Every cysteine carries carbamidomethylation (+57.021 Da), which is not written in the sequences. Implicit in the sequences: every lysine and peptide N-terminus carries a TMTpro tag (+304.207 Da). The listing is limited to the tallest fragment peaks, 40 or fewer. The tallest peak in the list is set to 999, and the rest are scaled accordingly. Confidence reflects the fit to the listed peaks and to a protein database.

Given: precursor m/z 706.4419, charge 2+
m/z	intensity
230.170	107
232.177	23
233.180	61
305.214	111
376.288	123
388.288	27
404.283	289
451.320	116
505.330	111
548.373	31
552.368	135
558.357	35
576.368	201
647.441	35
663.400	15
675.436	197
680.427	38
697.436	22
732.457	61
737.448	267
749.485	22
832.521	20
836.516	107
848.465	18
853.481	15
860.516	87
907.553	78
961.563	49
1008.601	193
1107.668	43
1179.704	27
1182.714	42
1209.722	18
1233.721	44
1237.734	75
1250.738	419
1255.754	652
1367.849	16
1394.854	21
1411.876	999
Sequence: VTAVGQTK [99%]
Intensity explained: 67%
Bond coverage: 7 of 7
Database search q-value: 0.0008
From protein: Dysferlin (DYSF, A0A9F2N8G5)
Protein positions: 237-244
Taxon: Python bivittatus
Observed mass: 1410.869 Da
Stretches of unproven order: none
Ions assigned:
y1: 451.32
y2: 552.37
y3: 680.43
y4: 737.45
y5: 836.52
y6: 907.55
y7: 1008.60
b1: 404.28
b2: 505.33
b3: 576.37
b4: 675.44
b5: 732.46
b6: 860.52
b7: 961.56
y3-NH3: 663.40
b3-H2O: 558.36
a1: 376.29
a3: 548.37
a4: 647.44
a6: 832.52
parent-H2O^2+: 697.44
parent: 1411.88
whole tag: 305.21

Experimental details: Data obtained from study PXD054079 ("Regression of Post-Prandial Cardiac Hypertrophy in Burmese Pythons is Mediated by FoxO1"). Origin (species): Python bivittatus. Experimental condition: material: heart ventricle tissue; mixed: pooled feeding timepoints (TMT multiplex). Protein cleavage by trypsin. For these measurements the instrument was Q Exactive HF-X. These are deconvoluted peaks, so an ion of higher charge, the precursor included, can appear at its 1+ m/z.